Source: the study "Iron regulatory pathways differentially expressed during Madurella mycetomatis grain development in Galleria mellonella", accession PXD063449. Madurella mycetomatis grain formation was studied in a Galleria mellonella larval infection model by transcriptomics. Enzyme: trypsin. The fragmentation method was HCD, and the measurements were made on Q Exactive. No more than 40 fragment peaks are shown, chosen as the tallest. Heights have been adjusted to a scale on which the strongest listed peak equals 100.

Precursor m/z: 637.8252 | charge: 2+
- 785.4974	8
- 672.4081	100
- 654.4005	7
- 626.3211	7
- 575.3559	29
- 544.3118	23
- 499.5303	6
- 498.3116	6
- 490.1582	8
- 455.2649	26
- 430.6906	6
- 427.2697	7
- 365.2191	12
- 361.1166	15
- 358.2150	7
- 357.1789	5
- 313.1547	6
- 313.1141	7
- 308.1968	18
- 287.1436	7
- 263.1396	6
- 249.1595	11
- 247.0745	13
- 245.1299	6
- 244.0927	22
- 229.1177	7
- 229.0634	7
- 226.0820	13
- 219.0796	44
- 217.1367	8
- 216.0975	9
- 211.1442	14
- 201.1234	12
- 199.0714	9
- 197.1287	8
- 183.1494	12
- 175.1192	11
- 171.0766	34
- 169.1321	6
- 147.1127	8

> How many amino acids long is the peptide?
Peptide length = 11 residues.

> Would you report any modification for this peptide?
No, none to report.

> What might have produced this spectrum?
{"DMNELPPLFAK": "99%"}

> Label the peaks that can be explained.
- y1, 147.1127
- int(LP-CO), 183.1494
- y2-NH3, 201.1234
- int(LP), 211.1442
- int(NE-CO), 216.0975
- a2, 219.0796
- int(NE-H2O), 226.0820
- b2-H2O, 229.0634
- int(NE), 244.0927
- b2, 247.0745
- int(LPP), 308.1968
- int(NEL), 357.1789
- int(PLF), 358.2150
- b3, 361.1166
- y3, 365.2191
- int(PPLF), 455.2649
- b4, 490.1582
- y5, 575.3559
- y6, 672.4081
- y7, 785.4974

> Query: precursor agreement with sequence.
We calculate m/z 637.8261, so the error is -1.4 ppm.

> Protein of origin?
RNA cytidine acetyltransferase (NAT10, A0A175W1I7), residues 701 to 711.

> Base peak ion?
m/z 672.4081: y6, the last 6 residues (PPLFAK), charge 1+.

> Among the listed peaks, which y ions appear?
y1, y3, y5, y6 and y7.